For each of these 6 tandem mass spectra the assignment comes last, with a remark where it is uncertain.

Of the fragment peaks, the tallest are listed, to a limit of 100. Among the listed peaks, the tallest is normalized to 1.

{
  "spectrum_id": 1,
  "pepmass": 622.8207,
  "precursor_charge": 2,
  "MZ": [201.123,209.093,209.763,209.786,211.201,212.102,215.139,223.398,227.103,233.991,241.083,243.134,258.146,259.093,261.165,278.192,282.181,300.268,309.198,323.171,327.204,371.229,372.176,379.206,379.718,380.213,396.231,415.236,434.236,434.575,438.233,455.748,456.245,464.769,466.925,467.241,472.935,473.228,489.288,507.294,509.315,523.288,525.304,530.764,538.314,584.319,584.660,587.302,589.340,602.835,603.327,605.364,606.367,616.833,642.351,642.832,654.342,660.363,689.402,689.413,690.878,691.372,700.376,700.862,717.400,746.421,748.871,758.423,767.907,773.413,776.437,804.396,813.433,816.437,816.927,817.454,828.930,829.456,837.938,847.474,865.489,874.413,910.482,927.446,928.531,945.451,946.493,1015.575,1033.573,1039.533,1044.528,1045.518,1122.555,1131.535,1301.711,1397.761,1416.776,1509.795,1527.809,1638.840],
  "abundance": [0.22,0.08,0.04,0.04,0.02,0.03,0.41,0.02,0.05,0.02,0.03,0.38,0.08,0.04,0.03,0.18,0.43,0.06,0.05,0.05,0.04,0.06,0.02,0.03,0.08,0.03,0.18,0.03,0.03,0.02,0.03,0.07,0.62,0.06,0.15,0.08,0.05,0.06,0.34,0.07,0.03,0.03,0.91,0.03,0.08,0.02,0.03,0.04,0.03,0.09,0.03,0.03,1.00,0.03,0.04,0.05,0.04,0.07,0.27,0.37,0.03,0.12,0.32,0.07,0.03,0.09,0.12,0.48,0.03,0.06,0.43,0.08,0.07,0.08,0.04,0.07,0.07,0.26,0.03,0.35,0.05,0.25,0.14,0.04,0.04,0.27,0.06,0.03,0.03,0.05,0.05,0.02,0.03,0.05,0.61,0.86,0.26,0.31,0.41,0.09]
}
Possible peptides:
  LSVAST[Phospho]PISQR[Label:13C(6)], 95%
Formula: C43[13C]6H88N15O20P
Annotated peaks: 606.367 y5, 282.181 b3-H2O, 776.437 y7-H3PO4, 847.474 y8-H3PO4, 689.402 y6-H3PO4, 945.451 y8, 874.413 y7, 201.123 b2, 396.231 y3, 258.146 int(SVA), 371.229 b4, 473.228 y8^2, 1044.528 y9, 309.198 y2, 927.446 y8-H2O, 509.315 y4, 1033.573 y10-H3PO4, 379.206 y3-NH3, 589.340 y5-NH3

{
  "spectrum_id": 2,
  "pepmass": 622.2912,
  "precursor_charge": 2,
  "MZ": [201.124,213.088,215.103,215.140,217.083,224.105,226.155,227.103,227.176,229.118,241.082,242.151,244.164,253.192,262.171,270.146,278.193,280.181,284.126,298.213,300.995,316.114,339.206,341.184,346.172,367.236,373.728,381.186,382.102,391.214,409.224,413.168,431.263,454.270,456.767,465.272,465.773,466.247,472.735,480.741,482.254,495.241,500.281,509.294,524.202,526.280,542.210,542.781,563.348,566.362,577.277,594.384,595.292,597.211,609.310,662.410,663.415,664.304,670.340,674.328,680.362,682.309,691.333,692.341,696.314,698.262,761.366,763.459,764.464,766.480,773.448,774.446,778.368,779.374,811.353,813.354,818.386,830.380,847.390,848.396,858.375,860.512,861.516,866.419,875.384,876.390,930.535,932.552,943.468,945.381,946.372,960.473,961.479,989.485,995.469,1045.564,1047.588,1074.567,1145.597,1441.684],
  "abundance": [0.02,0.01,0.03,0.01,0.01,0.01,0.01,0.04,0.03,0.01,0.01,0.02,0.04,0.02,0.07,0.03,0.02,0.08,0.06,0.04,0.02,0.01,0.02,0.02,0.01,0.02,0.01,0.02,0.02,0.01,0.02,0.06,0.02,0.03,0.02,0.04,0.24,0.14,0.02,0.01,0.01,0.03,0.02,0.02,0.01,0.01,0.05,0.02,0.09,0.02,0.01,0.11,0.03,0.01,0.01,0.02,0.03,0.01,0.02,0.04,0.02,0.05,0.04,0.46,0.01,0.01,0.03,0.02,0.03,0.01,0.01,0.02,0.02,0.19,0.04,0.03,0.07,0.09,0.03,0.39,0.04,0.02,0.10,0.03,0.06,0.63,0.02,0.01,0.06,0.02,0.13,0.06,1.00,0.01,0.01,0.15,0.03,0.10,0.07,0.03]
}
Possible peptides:
  ALLS[Phospho]SPEGEEK[Label:2H(4)], 90%
  ALLSS[Phospho]PEGEEK[Label:2H(4)], 5%
Formula: C49H79[2H]4N12O23P
Annotated peaks, taking the likeliest candidate: 961.479 y9-H3PO4, 692.341 y6, 848.396 y8-H3PO4, 779.374 y7, 466.247 y4, 946.372 y8, 1074.567 y10-H3PO4, 280.181 y2, 262.171 y2-H2O, 284.126 int(PEG), 413.168 int(PEGE), 542.210 int(PEGEE), 298.213 b3, 674.328 y6-H2O, 227.103 int(PE), 761.366 y7-H2O, 454.270 b5-H3PO4, 595.292 y5, 227.176 int(LL), 367.236 b4-H3PO4, 381.186 y7-H2O^2, 680.362 b7-H3PO4, 409.224 y3, 316.114 int(EGE), 577.277 y5-H2O, 995.469 b10-H3PO4, 391.214 y3-H2O

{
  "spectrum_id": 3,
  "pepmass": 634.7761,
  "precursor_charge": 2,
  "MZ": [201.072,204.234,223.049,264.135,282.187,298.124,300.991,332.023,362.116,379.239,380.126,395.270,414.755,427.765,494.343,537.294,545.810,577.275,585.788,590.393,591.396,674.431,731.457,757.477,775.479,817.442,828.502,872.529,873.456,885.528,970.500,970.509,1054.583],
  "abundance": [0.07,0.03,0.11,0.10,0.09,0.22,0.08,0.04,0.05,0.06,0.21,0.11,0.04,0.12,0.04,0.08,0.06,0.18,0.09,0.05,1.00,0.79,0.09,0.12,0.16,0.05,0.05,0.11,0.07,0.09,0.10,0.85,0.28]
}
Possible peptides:
  S[Phospho]MPTT[Phospho]PVLTR[Label:13C(6)], 95%
  S[Phospho]MPT[Phospho]TPVLTR[Label:13C(6)], 5%
Formula: C41[13C]6H85N13O21P2S
Annotated peaks, taking the likeliest candidate: 591.396 y5, 970.509 y8, 674.431 y6-H3PO4, 298.124 b3-H3PO4, 775.479 y7-H3PO4, 395.270 y3, 872.529 y8-H3PO4, 585.788 prec-H3PO4^2, 282.187 y2, 201.072 b2-H3PO4, 873.456 y7, 494.343 y4

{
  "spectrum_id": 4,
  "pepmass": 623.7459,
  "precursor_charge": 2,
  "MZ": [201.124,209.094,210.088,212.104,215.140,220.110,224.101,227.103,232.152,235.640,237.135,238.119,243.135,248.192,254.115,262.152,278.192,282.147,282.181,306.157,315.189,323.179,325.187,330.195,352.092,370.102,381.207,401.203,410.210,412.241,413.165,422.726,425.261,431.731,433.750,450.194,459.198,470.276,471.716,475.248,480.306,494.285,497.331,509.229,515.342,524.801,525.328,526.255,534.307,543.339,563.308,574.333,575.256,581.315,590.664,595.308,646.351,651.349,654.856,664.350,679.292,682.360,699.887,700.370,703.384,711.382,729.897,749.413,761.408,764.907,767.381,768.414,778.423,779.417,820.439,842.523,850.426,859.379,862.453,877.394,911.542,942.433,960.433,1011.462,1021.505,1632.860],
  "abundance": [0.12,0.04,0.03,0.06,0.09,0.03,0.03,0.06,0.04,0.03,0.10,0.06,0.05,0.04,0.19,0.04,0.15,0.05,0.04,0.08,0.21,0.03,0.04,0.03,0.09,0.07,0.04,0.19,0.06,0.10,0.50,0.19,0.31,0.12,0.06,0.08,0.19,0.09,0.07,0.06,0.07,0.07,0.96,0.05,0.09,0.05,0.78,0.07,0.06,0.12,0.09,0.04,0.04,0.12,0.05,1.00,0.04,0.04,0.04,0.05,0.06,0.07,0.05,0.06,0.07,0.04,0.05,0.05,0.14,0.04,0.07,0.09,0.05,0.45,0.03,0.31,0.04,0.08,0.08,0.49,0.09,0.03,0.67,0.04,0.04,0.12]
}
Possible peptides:
  STT[Phospho]PTSS[Phospho]PFR[Label:13C(6)], 55%
  S[Phospho]TTPTSS[Phospho]PFR[Label:13C(6)], 10%
  ST[Phospho]TPTSS[Phospho]PFR[Label:13C(6)], 5%
Annotated peaks, taking the likeliest candidate: 960.433 y8-H3PO4, 877.394 y7, 779.417 y7-H3PO4, 425.261 y3, 581.315 y5-H3PO4, 352.092 b3-H2O, 859.379 y7-H2O, 682.360 y6-H3PO4, 494.285 y4-H3PO4, 370.102 b3, 679.292 y5

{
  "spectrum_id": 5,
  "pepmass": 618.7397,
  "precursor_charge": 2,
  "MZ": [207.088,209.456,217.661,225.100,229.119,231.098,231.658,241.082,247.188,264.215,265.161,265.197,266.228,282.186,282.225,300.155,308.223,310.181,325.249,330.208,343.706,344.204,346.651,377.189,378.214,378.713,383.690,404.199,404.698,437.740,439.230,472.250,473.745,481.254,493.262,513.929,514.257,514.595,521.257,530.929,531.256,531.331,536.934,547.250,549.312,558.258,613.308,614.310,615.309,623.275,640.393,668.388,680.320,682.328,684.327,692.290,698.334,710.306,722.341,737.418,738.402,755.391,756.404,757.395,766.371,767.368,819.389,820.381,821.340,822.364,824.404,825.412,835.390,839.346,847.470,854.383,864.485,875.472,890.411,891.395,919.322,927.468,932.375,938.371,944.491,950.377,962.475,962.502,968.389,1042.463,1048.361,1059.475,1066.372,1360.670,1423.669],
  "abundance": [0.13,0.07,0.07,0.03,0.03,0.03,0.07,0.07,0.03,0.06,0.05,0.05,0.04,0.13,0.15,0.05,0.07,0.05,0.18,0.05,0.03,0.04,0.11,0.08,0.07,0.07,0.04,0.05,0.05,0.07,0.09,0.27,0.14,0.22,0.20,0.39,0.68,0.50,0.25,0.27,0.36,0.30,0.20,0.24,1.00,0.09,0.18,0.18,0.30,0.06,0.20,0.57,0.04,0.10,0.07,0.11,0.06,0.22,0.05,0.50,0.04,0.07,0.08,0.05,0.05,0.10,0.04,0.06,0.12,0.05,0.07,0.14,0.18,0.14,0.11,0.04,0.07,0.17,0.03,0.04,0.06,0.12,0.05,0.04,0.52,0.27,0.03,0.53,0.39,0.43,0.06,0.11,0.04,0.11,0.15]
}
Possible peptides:
  AVEESS[Phospho]DEER[Label:13C(6)], 55%
  AVEES[Phospho]SDEER[Label:13C(6)], 25%
Annotated peaks, taking the likeliest candidate: 968.389 y8-H3PO4, 710.306 y6-H3PO4, 839.346 y7-H3PO4, 439.230 y3, 623.275 y5-H3PO4, 1048.361 y8-H2O, 919.322 y7-H2O, 310.181 y2, 300.155 b3, 1066.372 y8

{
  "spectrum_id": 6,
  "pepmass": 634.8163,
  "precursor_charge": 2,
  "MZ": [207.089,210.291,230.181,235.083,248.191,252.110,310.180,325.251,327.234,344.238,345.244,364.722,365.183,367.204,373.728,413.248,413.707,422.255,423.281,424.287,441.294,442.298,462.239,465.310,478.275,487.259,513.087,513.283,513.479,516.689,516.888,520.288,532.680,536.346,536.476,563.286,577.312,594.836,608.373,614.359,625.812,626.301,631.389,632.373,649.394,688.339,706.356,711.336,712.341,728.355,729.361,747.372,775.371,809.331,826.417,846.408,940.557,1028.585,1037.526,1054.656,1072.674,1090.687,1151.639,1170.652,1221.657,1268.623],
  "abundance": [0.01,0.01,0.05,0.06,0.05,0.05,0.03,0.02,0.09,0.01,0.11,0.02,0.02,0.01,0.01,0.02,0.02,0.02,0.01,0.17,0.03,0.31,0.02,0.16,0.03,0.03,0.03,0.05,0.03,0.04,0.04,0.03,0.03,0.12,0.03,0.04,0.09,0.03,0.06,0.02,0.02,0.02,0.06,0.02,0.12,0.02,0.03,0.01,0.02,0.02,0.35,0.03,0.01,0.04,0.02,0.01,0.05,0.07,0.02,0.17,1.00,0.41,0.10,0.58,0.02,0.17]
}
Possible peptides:
  R[Label:13C(6)]R[Label:13C(6)]AS[Phospho]PS[Phospho]PPPK[Label:2H(4)], 99%
Formula: C35[13C]12H79[2H]4N17O19P2
Annotated peaks: 729.361 b6-H3PO4, 442.298 y4, 424.287 y4-H2O, 1268.623 prec, 465.310 b4-H3PO4, 345.244 y3, 327.234 y3-H2O, 608.373 y6-H3PO4, 230.181 y2-H2O, 248.191 y2, 809.331 b6-H2O, 563.286 b4, 706.356 y6, 462.239 b8-H3PO4^2, 325.251 b2, 826.417 b7-H3PO4, 625.812 prec-H2O^2, 365.183 b6-H3PO4^2, 626.301 prec-NH3^2, 688.339 y6-H2O, 413.707 b7-H3PO4^2, 846.408 y8-H3PO4, 775.371 y7-H3PO4

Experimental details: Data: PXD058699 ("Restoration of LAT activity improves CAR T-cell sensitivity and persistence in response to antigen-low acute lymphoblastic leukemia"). Sample: Homo sapiens. Digestion: trypsin. Mass spectrometer: Q Exactive HF-X. Fragments with a clear isotope pattern were recalculated as singly charged ions.